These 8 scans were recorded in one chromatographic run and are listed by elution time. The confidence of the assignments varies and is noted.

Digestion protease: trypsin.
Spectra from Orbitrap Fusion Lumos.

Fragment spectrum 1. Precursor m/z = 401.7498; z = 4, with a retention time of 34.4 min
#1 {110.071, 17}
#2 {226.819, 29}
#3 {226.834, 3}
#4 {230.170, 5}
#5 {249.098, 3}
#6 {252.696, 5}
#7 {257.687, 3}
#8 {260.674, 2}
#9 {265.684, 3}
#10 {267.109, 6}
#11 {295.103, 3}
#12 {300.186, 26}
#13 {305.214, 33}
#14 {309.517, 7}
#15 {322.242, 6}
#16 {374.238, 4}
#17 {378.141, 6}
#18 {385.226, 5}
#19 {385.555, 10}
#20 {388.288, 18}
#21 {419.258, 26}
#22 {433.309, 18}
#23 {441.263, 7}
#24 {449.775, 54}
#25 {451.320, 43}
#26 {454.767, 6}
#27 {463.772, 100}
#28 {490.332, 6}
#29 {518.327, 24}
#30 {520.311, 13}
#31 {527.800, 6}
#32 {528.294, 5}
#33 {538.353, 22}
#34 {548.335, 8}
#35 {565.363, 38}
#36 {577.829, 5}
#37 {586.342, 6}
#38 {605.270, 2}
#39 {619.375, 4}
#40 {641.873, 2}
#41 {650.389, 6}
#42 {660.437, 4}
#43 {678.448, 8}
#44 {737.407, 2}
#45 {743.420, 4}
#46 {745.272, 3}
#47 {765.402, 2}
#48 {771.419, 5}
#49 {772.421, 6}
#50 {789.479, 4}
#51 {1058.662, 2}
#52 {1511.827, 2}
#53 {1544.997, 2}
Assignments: {"b5^2": 463.77, "y1": 451.32, "y2": 565.36, "tag ion": 305.21, "b1": 433.31, "Imm-H": 110.07, "b6^2": 520.31, "y3": 678.45, "y2-NH3": 548.34, "b5^3": 309.52, "b5-H2O^2": 454.77, "y6-H2O^2": 527.80, "y7^2": 586.34, "int(EH)": 267.11, "y6-NH3^2": 528.29, "y7-NH3^2": 577.83, "b7^3": 385.23, "b4": 789.48, "b3": 660.44, "b2-H2O^2": 257.69, "int(EH-H2O)": 249.10}
Match: [TMTpro]-KVQEHLNK[TMTpro]
Chance of being right: 90%
Backbone bonds with an ion: 6 of 7 | Neutral mass: 1602.970 Da

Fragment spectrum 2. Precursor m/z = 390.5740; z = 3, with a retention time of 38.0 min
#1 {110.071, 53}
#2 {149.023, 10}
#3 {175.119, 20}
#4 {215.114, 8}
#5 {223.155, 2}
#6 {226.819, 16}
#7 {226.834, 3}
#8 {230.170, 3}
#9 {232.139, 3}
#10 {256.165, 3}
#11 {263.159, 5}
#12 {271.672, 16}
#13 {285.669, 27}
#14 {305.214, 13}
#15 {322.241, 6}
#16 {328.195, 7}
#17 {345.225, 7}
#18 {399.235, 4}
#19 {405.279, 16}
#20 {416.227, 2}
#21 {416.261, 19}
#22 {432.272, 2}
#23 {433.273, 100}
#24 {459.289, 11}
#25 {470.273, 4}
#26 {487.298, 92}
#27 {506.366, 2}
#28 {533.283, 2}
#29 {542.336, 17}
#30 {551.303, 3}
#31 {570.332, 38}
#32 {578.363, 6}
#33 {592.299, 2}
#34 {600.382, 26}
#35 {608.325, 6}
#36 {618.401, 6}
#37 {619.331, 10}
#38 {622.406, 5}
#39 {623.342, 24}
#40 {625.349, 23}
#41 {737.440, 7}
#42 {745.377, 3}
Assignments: {"b1": 433.27, "y5": 487.30, "Imm-H": 110.07, "b2": 570.33, "b2^2": 285.67, "y6": 600.38, "y1": 175.12, "y4": 416.26, "a2": 542.34, "a1": 405.28, "tag ion": 305.21, "y2-NH3": 215.11, "y3-NH3": 328.20, "y3": 345.23, "y7": 737.44, "y4-NH3": 399.24, "y5-NH3": 470.27, "int(IAA)": 256.17, "y2": 232.14}
Match: [TMTpro]-QHIAALGR
Chance of being right: 99%
Backbone bonds with an ion: 7 of 7 | Neutral mass: 1168.700 Da

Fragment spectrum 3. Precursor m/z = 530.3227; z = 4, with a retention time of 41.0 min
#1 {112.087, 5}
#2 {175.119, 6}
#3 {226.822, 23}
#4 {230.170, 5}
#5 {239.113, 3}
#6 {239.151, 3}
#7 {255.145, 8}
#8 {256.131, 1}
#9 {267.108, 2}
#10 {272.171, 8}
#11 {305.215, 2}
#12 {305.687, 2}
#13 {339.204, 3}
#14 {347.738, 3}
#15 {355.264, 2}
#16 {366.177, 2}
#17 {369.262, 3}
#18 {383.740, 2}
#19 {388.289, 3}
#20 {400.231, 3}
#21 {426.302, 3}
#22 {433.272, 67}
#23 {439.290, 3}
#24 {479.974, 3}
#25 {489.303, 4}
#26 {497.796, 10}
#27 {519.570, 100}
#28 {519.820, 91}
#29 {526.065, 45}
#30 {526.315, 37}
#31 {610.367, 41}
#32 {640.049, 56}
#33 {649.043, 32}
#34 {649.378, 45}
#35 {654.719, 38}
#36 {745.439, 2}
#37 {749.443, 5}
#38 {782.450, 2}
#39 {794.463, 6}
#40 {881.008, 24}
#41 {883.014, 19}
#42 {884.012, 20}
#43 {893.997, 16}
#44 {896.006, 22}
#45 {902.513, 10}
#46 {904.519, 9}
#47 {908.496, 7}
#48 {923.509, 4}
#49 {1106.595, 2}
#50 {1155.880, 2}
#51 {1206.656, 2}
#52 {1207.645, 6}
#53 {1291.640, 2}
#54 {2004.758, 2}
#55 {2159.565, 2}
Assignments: {"y7^2": 433.27, "y5": 610.37, "y8^2": 497.80, "y2": 272.17, "y2-NH3": 255.15, "y1": 175.12, "y10-NH3": 1207.65, "Imm-R-NH3": 112.09, "y6-NH3": 749.44, "b1^2": 369.26, "int(PLQ)": 339.20, "y3": 400.23, "tag ion": 305.22, "y9-NH3": 1106.60, "y5^2": 305.69, "y10-H2O": 1206.66, "y6^2": 383.74}
Match: [TMTpro]-K[TMTpro]RTEEVRPLQPR as its M+1 isotope
Chance of being right: 90%
Backbone bonds with an ion: 8 of 11 | Neutral mass: 2117.262 Da (M+1 peak)

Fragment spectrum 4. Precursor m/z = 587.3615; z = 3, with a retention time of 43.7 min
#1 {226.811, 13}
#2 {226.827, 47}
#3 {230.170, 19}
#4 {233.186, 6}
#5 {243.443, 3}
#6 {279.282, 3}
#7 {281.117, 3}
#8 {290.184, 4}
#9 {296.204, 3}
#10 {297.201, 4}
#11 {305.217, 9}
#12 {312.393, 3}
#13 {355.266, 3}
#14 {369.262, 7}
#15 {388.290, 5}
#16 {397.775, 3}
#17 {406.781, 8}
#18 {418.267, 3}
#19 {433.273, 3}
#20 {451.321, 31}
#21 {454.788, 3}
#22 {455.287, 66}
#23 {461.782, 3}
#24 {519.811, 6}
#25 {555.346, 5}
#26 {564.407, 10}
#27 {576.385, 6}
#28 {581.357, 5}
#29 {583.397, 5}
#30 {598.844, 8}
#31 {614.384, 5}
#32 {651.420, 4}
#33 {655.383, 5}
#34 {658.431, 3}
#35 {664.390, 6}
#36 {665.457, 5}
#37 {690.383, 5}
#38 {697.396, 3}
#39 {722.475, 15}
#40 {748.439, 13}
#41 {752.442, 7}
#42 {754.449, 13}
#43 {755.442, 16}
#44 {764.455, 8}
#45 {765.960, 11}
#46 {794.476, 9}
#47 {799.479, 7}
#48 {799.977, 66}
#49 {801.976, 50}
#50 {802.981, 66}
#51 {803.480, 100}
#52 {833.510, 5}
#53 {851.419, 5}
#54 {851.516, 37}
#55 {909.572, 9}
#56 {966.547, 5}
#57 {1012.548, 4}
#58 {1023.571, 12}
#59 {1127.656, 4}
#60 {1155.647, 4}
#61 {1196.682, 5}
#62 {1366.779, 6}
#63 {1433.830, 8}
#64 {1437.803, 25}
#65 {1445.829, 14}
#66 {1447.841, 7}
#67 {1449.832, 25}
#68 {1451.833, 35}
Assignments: {"b3^2": 455.29, "y5": 851.52, "y1": 451.32, "y4": 722.48, "y7": 1023.57, "y2": 564.41, "b3": 909.57, "tag ion": 305.22, "b6^2": 598.84, "b1^2": 369.26, "b4^2": 519.81, "y6": 966.55, "y3": 665.46, "p-H2O^3": 581.36, "b7^2": 655.38, "y5-H2O": 833.51, "b6": 1196.68, "b2^2": 397.78}
Match: [TMTpro]-K[TMTpro]GN[Deamidated]EGTIK[TMTpro]
Chance of being right: 99%
Backbone bonds with an ion: 7 of 7 | Neutral mass: 1759.063 Da

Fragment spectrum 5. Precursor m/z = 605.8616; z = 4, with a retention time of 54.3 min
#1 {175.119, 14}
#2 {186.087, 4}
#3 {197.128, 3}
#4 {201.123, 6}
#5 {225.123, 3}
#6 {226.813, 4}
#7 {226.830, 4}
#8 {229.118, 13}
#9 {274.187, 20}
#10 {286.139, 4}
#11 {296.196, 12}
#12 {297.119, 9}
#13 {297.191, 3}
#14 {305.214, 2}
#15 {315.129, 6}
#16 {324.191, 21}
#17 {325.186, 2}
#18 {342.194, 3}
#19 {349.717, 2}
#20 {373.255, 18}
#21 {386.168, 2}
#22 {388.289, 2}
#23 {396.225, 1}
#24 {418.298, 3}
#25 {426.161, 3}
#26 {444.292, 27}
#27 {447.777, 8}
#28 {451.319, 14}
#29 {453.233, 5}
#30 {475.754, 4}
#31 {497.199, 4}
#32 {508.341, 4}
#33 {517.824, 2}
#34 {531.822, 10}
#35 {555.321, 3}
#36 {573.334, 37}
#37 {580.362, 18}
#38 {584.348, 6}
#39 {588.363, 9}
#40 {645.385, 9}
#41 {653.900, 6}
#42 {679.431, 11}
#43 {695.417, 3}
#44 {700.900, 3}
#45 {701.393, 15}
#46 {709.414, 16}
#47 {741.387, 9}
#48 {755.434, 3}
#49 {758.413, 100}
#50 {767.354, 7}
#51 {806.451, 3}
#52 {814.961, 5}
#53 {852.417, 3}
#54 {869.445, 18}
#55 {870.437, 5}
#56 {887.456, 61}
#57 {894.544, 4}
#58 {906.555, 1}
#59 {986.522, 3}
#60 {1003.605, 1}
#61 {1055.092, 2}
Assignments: {"y2": 580.36, "b10^2": 709.41, "y1": 451.32, "y3": 679.43, "b7^2": 531.82, "b9^2": 645.39, "b8^2": 588.36, "b5^2": 447.78, "b13^2": 814.96, "b5": 894.54, "y12-NH3^2": 755.43, "b10-NH3^2": 700.90, "b13-NH3^2": 806.45, "tag ion": 305.21, "b3^2": 349.72, "y7": 1003.61, "y6": 906.56}
Match: HQK[TMTpro]PVPALNQPGGIVEK[TMTpro]
Chance of being right: 99%
Backbone bonds with an ion: 11 of 16 | Neutral mass: 2419.417 Da

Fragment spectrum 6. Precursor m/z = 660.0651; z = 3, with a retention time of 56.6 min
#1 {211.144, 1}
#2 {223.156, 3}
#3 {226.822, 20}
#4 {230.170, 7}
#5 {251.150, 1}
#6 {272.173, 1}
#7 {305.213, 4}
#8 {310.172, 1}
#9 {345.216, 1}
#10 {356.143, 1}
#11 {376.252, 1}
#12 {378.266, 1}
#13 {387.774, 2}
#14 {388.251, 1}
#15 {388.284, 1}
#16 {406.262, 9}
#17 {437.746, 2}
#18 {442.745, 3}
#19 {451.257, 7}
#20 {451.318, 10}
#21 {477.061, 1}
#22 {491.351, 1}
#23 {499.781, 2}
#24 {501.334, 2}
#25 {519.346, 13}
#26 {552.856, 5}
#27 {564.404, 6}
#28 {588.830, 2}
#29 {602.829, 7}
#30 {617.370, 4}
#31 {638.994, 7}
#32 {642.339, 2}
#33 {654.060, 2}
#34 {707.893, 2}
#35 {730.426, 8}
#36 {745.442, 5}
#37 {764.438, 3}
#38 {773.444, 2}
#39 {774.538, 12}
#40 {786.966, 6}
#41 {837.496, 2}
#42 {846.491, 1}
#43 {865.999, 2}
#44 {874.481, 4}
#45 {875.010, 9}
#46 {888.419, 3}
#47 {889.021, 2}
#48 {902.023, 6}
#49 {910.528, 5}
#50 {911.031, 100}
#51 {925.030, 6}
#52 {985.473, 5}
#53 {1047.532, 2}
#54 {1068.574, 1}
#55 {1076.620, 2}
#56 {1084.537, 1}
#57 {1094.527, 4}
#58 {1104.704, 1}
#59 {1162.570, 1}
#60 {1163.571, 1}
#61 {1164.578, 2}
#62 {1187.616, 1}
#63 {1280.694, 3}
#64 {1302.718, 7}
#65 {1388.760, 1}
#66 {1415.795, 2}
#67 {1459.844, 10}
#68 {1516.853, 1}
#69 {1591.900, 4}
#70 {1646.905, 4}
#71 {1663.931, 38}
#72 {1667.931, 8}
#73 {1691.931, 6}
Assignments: {"b2": 519.35, "y4": 774.54, "y10": 1459.84, "y1": 451.32, "b1": 406.26, "y10^2": 730.43, "b8^2": 602.83, "y11^2": 786.97, "y2": 564.40, "b4": 745.44, "y7^2": 552.86, "b5": 874.48, "tag ion": 305.21, "b11^2": 764.44, "p-H2O^3": 654.06, "b2-H2O": 501.33, "y4^2": 387.77, "b10^2": 707.89, "a1": 378.27, "a2": 491.35, "b8-NH3": 1187.62, "a5": 846.49, "int(PEE)": 356.14, "y7": 1104.70}
Match: [TMTpro]-TLPEESSRPIIK[TMTpro]
Chance of being right: 99%
Backbone bonds with an ion: 7 of 11 | Neutral mass: 1977.173 Da

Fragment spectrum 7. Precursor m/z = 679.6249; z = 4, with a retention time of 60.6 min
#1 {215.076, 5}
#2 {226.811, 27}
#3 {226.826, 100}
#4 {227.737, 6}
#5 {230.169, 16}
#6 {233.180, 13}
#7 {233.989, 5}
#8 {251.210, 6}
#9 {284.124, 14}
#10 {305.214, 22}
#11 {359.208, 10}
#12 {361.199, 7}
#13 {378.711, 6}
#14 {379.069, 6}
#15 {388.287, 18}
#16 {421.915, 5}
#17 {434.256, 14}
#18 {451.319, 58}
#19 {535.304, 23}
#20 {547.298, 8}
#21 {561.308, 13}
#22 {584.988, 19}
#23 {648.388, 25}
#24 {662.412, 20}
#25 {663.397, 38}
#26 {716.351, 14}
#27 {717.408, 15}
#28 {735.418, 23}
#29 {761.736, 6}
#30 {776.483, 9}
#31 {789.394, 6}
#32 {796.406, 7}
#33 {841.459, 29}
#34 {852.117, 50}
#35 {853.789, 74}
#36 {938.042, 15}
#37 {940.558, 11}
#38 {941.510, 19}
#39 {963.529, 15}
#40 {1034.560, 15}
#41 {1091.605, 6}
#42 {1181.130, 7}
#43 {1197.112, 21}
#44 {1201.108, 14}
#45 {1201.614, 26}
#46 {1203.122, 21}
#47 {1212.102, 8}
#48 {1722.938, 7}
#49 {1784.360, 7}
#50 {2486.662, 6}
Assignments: {"y1": 451.32, "y8^2": 841.46, "b3": 648.39, "b4": 735.42, "b2": 535.30, "tag ion": 305.21, "y9^3": 584.99, "b4-H2O": 717.41, "b6": 963.53, "b7": 1034.56, "b1": 434.26, "y8^3": 561.31}
Match: [TMTpro]-ETISVEAPYDYTHK[TMTpro]K[TMTpro] + a sodium ion in place of a proton (+21.982 Da) (site open)
Chance of being right: 90%
Taxon: Bdellovibrio bacteriovorus | Neutral mass: 2714.470 Da

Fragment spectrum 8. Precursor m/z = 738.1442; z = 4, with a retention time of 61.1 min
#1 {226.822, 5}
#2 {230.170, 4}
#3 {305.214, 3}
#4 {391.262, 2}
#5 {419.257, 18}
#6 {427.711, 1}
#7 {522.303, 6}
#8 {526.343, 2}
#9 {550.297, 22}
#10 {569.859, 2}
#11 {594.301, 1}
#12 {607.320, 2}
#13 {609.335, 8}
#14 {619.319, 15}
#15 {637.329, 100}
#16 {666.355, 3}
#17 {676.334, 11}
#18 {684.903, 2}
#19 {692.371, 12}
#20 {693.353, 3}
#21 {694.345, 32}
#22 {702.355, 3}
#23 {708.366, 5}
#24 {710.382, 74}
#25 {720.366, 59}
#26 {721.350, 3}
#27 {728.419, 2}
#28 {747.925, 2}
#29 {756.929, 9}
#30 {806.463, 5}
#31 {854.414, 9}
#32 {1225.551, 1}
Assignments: {"y7": 854.41, "b10^2": 756.93, "b11^2": 806.46, "tag ion": 305.21, "b8^2": 684.90, "b10-H2O^2": 747.93, "b5^2": 526.34, "b9^2": 728.42, "b6^2": 569.86, "y5": 594.30, "y10": 1225.55, "y7^2": 427.71}
Match: [TMTpro]-GK[TMTpro]GTVSTESGVLN[Deamidated]QQPYGFNTR
Chance of being right: 50%
Competing matches: [TMTpro]-GK[TMTpro]GTVSTESGVLNQ[Deamidated]QPYGFNTR (prob. 20%); [TMTpro]-GK[TMTpro]GTVSTESGVLNQQ[Deamidated]PYGFNTR (prob. 20%)
Neutral mass: 2948.548 Da